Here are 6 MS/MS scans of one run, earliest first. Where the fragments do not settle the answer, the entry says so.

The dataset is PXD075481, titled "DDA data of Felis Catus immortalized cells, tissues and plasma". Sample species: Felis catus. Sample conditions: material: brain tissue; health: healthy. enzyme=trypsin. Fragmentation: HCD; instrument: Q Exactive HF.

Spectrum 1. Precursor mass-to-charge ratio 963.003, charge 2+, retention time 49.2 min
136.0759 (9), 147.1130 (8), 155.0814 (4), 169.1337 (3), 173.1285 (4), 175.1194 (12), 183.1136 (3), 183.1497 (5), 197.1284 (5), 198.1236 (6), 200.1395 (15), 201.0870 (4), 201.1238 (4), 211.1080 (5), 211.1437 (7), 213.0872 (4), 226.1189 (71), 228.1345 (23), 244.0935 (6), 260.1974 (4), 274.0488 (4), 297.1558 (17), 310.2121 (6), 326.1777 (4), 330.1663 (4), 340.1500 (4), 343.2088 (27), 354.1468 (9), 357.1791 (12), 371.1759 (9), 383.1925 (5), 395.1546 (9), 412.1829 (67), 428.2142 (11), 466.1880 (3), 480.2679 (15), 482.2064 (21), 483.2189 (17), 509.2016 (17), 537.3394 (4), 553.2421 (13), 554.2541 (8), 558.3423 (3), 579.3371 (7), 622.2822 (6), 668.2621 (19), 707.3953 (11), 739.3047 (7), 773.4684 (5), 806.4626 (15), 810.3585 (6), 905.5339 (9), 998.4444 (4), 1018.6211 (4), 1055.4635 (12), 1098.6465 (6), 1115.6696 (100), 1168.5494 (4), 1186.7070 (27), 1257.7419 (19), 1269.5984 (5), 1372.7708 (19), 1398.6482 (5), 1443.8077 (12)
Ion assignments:
m/z 175.1194: y1 +R
m/z 343.2088: y3 +PA
m/z 480.2679: y4 +H
m/z 579.3371: y5 +V
m/z 707.3953: y6 +Q
m/z 806.4626: y7 +V
m/z 905.5339: y8 +V
m/z 1018.6211: y9 +L
m/z 1115.6696: y10 +P
m/z 558.3423: y10++
m/z 1186.7070: y11 +A
m/z 1257.7419: y12 +A
m/z 1372.7708: y13 +D
m/z 1443.8077: y14 +A
m/z 354.1468: b3 +C[+39.9949]LP
m/z 482.2064: b4 +Q
m/z 553.2421: b5 +A
m/z 739.3047: b7 +DA
m/z 1098.6465: y10-NH3
m/z 183.1497: internal LP-CO
m/z 198.1236: internal PQ-CO
m/z 200.1395: internal VQ-CO
m/z 211.1437: internal LP
m/z 226.1189: internal PQ
m/z 228.1345: internal VQ
m/z 297.1558: internal PQA
m/z 310.2121: internal PLV
m/z 412.1829: internal PQAD
m/z 483.2189: internal PQADA
m/z 537.3394: internal PLVVQ
m/z 554.2541: internal PQADAA
Suggested sequence: C[+39.9949]LPQADAAPLVVQVHPAR
Confidence in the match: 0.70
Alternatives: -

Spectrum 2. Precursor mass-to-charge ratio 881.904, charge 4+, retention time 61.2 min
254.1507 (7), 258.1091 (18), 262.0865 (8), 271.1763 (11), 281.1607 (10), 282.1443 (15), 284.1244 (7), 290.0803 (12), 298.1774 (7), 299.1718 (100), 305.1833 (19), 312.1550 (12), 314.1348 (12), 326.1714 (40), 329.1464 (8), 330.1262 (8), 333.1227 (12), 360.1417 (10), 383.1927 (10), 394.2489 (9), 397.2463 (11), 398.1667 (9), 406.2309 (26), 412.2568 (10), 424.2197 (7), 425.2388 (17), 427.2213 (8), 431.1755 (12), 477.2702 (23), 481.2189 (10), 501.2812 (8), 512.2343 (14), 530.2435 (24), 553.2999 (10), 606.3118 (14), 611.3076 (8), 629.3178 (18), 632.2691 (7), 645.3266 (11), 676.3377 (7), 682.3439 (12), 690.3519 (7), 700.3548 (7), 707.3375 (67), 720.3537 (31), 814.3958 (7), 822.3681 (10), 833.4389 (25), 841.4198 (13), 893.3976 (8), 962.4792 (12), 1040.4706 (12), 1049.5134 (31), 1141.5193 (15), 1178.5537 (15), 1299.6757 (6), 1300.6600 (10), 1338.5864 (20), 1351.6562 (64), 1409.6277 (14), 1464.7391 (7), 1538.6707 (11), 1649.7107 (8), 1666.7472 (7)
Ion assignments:
m/z 305.1833: y3 +GTK
m/z 406.2309: y4 +T
m/z 477.2702: y5 +A
m/z 606.3118: y6 +E
m/z 720.3537: y7 +N
m/z 833.4389: y8 +L
m/z 962.4792: y9 +E
m/z 1049.5134: y10 +S
m/z 1178.5537: y11 +E
m/z 1338.5864: y12 +C[+57.0215]
m/z 1409.6277: y13 +A
m/z 1538.6707: y14 +E
m/z 530.2435: b5
m/z 629.3178: b6 +V
m/z 700.3548: b7 +A
m/z 814.3958: b8 +N
m/z 1649.7107: y15-NH3
m/z 312.1550: b3-H2O
m/z 512.2343: b5-H2O
m/z 611.3076: b6-H2O
m/z 682.3439: b7-H2O
m/z 258.1091: internal AEG
m/z 314.1348: internal TPD
m/z 326.1714: internal PDL
m/z 329.1464: internal QEA
m/z 333.1227: internal ANM[+15.9949]
m/z 360.1417: internal TEE
m/z 425.2388: internal PDLV
m/z 427.2213: internal LTPD
m/z 431.1755: internal TEEA
m/z 553.2999: internal PDLVQ
Suggested sequence: VTEEAVANM[+15.9949]AEGLTPDLVQEAC[+57.0215]ESELNEATGTK with an M+2 precursor
Confidence in the match: 0.85
Alternatives: VTEEAVANM[+15.9949]AEGLTPDLVQ[+0.9840]EAC[+57.0215]ESELNEATGTK with an M+1 precursor, 0.10
A deamidated peptide is hard to tell from a heavier isotope of the unmodified one.

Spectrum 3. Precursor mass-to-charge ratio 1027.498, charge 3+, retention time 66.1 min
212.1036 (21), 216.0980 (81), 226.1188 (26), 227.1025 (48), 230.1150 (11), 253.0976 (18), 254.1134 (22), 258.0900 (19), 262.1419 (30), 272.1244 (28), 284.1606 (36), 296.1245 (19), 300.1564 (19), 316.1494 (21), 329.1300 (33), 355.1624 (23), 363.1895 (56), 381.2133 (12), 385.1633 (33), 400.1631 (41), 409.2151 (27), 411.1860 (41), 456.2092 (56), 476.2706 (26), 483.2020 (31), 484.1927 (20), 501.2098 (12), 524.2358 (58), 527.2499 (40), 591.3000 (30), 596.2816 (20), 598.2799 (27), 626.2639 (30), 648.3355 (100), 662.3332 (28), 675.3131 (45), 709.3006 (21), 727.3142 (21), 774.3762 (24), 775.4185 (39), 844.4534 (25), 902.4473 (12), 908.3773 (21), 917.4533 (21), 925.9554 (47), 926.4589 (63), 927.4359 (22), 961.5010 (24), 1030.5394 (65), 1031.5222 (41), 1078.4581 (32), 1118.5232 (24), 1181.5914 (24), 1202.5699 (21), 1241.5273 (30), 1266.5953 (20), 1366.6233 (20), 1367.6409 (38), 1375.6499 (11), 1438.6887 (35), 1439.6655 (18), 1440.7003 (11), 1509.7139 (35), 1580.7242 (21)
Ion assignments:
m/z 262.1419: y2 +DK
m/z 363.1895: y3 +T
m/z 476.2706: y4 +I
m/z 591.3000: y5 +D
m/z 662.3332: y6 +A
m/z 775.4185: y7 +L
m/z 961.5010: y9 +SV
m/z 1181.5914: y11 +GY
m/z 1440.7003: y14 +GTT
m/z 925.9554: y18++
m/z 927.4359: b9
m/z 917.4533: y18-NH3++
m/z 284.1606: b3-H2O
m/z 381.2133: b4-H2O
m/z 300.1564: internal LAD
m/z 329.1300: internal PC[+57.0215]A
m/z 400.1631: internal PC[+57.0215]AA
m/z 411.1860: internal PPTD
m/z 501.2098: internal PC[+57.0215]AAT
m/z 626.2639: internal PEPC[+57.0215]AA
m/z 926.4589: y18++ iso1
Suggested sequence: TSIPEPC[+57.0215]AATLSPPTDGTTGYSVLADITDK with an M+2 precursor
Confidence in the match: 0.90
Alternatives: -

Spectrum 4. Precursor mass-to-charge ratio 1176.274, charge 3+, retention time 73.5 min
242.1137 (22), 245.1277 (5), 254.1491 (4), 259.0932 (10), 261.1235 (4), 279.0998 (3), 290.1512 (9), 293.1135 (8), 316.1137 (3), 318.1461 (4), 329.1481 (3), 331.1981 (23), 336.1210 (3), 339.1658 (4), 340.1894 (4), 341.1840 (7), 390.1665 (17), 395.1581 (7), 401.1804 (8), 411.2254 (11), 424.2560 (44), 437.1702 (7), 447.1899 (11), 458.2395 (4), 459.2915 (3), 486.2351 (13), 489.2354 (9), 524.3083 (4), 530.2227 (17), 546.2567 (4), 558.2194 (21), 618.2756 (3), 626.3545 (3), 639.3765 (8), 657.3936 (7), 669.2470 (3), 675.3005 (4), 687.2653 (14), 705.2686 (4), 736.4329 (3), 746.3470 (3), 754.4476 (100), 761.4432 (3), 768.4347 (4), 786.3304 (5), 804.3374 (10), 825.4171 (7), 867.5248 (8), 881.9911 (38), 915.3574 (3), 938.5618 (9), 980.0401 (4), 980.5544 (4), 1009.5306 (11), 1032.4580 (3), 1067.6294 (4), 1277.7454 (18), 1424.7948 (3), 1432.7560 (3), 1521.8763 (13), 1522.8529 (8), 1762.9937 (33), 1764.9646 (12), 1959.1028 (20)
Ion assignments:
m/z 331.1981: y3 +PSK
m/z 459.2915: y4 +K
m/z 657.3936: y6 +PT
m/z 754.4476: y7 +P
m/z 867.5248: y8 +L
m/z 938.5618: y9 +A
m/z 1067.6294: y10 +E
m/z 1277.7454: y12 +PL
m/z 639.3765: y12++
m/z 1424.7948: y13 +F
m/z 1521.8763: y14 +P
m/z 761.4432: y14++
m/z 1762.9937: y17 +PGS
m/z 881.9911: y17++
m/z 1959.1028: y19 +PV
m/z 980.0401: y19++
m/z 259.0932: b2 +EE
m/z 316.1137: b3 +G
m/z 705.2686: b6 +PYE
m/z 804.3374: b7 +V
m/z 1032.4580: b9 +EV
m/z 736.4329: y7-H2O
m/z 395.1581: b4-H2O
m/z 558.2194: b5-H2O
m/z 687.2653: b6-H2O
m/z 786.3304: b7-H2O
m/z 915.3574: b8-H2O
m/z 242.1137: internal PGS
m/z 245.1277: internal PF
m/z 254.1491: internal GVP
m/z 261.1235: internal PY
m/z 279.0998: internal YD
m/z 293.1135: internal YE
m/z 318.1461: internal GPY
m/z 336.1210: internal YDG
m/z 339.1658: internal PGSP
m/z 340.1894: internal PLE
m/z 341.1840: internal VPGS
m/z 390.1665: internal PYE
m/z 411.2254: internal PLEA
m/z 424.2560: internal PPTK
m/z 437.1702: internal TYDG
m/z 447.1899: internal EGPY
m/z 486.2351: internal PGSPF
m/z 489.2354: internal PYEV
m/z 524.3083: internal PLEAL
m/z 618.2756: internal PYEVE
Suggested sequence: EEGPYEVEVTYDGVPVPGSPFPLEALPPTKPSK with an M+1 precursor
Confidence in the match: 0.99
Alternatives: -

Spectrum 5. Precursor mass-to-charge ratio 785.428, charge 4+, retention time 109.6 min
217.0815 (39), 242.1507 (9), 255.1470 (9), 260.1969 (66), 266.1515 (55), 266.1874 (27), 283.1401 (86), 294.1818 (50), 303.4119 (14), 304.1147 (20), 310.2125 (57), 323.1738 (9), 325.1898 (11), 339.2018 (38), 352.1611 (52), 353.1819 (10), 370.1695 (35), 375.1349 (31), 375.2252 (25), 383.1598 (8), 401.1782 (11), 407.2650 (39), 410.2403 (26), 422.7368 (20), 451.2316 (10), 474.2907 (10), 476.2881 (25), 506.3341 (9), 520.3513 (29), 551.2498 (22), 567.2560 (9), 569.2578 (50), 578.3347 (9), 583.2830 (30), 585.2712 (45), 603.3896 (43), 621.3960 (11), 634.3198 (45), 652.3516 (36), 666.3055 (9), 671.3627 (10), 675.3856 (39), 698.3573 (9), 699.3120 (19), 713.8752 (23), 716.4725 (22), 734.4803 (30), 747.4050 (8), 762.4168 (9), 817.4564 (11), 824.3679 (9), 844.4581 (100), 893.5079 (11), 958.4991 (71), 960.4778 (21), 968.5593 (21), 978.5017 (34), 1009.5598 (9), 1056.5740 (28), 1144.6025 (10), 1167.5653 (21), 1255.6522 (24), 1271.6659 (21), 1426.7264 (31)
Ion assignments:
m/z 260.1969: y2 +IK
m/z 375.2252: y3 +D
m/z 474.2907: y4 +V
m/z 634.3198: y5 +C[+57.0215]
m/z 747.4050: y6 +L
m/z 844.4581: y7 +P
m/z 422.7368: y7++
m/z 958.4991: y8 +N
m/z 1144.6025: y10 +SV
m/z 1426.7264: y13 +PGQ
m/z 713.8752: y13++
m/z 217.0815: b2 +TD
m/z 304.1147: b3 +S
m/z 569.2578: b6 +PPA
m/z 666.3055: b7 +P
m/z 978.5017: b10 +IQA
m/z 1271.6659: b13 +PPV
m/z 1255.6522: y11-NH3
m/z 383.1598: b4-H2O
m/z 551.2498: b6-H2O
m/z 960.4778: b10-H2O
m/z 266.1515: internal PPA
m/z 283.1401: internal PGQ
m/z 294.1818: internal PPV
m/z 310.2125: internal PVI
m/z 325.1898: internal NPL
m/z 339.2018: internal PIQ
m/z 353.1819: internal SPPA
m/z 370.1695: internal PGQS
m/z 375.1349: internal C[+57.0215]VD
m/z 407.2650: internal PPVI
m/z 410.2403: internal APIQ
m/z 476.2881: internal PPAPI
m/z 520.3513: internal PPVIL
m/z 583.2830: internal PGQSVN
m/z 585.2712: internal PLC[+57.0215]VD
m/z 621.3960: internal PPVILT
m/z 698.3573: internal PLC[+57.0215]VDI
Suggested sequence: TDSPPAPIQAPPVILTLPGQSVNPLC[+57.0215]VDIK with an M+1 precursor
Confidence in the match: 0.99
Alternatives: -

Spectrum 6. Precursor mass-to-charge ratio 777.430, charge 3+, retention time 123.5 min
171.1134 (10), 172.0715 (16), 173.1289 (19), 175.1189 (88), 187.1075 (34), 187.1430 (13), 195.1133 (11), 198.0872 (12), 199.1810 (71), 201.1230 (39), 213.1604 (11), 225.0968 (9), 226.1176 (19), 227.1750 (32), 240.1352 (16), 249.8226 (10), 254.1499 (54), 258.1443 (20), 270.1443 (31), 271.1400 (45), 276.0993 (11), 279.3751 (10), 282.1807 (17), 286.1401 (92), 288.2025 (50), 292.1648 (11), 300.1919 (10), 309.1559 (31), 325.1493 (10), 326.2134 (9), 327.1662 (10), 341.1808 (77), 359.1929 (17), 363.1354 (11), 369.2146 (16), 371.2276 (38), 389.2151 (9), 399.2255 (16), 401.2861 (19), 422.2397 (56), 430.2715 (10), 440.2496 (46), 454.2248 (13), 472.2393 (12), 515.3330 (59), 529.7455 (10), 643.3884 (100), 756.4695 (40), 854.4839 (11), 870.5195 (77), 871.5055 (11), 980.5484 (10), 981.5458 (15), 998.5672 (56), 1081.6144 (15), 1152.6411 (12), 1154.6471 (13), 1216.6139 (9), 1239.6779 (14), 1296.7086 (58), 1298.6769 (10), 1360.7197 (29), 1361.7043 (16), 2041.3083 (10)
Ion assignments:
m/z 175.1189: y1 +R
m/z 288.2025: y2 +L
m/z 401.2861: y3 +L
m/z 515.3330: y4 +N
m/z 643.3884: y5 +Q
m/z 756.4695: y6 +I
m/z 870.5195: y7 +N
m/z 998.5672: y8 +Q
m/z 1360.7197: y12
m/z 359.1929: b4
m/z 981.5458: y8-NH3
m/z 1081.6144: y9-CH4SO
m/z 1152.6411: y10-CH4SO
m/z 1239.6779: y11-CH4SO
m/z 1296.7086: y12-CH4SO
m/z 254.1499: b3-H2O
m/z 341.1808: b4-H2O
m/z 440.2496: b5-H2O
m/z 171.1134: internal LG
m/z 173.1289: internal SI-CO
m/z 187.1075: internal SV
m/z 199.1810: internal IL-CO
m/z 201.1230: internal SI
m/z 213.1604: internal VL
m/z 227.1750: internal IL
m/z 240.1352: internal LGS-H2O
m/z 258.1443: internal LGS
m/z 276.0993: internal M[+15.9949]Q
m/z 282.1807: internal ISV-H2O
m/z 286.1401: internal LGD
m/z 300.1919: internal ISV
m/z 363.1354: internal GSAM[+15.9949]
m/z 371.2276: internal ILGS
m/z 399.2255: internal LGDI
Suggested sequence: ASISVLGDILGSAM[+15.9949]QNIQNLLR with an M+1 precursor
Confidence in the match: 0.90
Alternatives: -